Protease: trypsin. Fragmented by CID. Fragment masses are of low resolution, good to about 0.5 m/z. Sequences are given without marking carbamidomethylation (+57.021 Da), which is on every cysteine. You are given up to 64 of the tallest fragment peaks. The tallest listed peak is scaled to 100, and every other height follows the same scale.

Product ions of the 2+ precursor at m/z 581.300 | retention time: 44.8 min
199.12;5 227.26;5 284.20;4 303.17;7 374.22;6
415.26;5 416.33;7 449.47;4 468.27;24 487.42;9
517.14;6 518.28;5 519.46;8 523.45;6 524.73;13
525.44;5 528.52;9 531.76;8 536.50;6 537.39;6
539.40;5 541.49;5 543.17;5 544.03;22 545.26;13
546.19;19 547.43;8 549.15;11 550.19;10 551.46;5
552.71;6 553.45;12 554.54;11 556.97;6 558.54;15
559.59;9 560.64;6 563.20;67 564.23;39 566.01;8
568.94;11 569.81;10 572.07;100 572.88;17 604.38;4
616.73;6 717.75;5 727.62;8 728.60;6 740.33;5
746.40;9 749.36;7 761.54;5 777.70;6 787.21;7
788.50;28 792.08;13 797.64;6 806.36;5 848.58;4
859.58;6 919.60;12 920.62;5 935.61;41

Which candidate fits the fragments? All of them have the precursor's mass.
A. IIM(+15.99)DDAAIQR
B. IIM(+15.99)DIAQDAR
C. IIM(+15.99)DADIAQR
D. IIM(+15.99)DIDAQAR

(A)

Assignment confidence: confident
What each peak is: 572.07 [prec-H2O++], 935.61 [y8], 788.50 [y7], 468.27 [y8++], 558.54 [y5], 487.42 [y4], 746.40 [b7], 303.17 [y2], 416.33 [y3], 374.22 [b3], 859.58 [b8], 541.49 [y5-NH3], 227.26 [b2], 604.38 [b5]